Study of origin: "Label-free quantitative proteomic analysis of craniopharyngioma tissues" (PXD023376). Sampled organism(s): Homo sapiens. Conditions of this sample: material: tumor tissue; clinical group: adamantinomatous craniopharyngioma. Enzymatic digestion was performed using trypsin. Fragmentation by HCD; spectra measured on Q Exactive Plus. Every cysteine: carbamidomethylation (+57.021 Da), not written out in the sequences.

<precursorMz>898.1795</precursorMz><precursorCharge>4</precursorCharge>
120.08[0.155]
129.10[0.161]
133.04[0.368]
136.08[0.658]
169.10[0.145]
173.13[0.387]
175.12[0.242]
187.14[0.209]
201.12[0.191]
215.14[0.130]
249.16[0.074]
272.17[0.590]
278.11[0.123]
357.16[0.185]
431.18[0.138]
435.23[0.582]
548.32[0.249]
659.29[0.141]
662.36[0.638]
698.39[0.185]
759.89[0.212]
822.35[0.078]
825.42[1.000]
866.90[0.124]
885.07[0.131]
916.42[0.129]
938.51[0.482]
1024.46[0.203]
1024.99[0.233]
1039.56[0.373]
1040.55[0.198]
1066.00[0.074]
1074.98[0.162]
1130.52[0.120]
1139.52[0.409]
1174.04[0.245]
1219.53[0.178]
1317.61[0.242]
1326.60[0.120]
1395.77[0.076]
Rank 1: SLDDVEYKPWQYHAVTDTECLTLYNIYPR
Certainty: near certain, 99%
Modifications: only the fixed ones
Formula: C163H237N39O51S
Share of listed intensity explained: 83%
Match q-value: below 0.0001
From protein: Laminin subunit alpha-2 (LAMA2, P24043)
Protein positions: 157-185
Taxon: Homo sapiens
Precursor neutral mass: 3588.689 Da
Order taken from the database: S1-L2, V5-E6, K8-A14, T16-D17
Labelled peaks: 133.04 -> immonium C(cam); 136.08 -> immonium Y; 173.13 -> a2; 175.12 -> y1; 187.14 -> int. LT-CO; 201.12 -> b2; 215.14 -> int. LT; 272.17 -> y2; 278.11 -> int. YN; 431.18 -> b4; 435.23 -> y3; 548.32 -> y4; 659.29 -> b6; 662.36 -> y5; 822.35 -> b7; 825.42 -> y6; 866.90 -> b14++; 916.42 -> b15++; 938.51 -> y7; 1024.46 -> b17++; 1024.99 -> y17-NH3++; 1039.56 -> y8; 1066.00 -> b18-H2O++; 1074.98 -> b18++; 1130.52 -> y27+++; 1139.52 -> b19++; 1219.53 -> b20++; 1317.61 -> b22-H2O++; 1326.60 -> b22++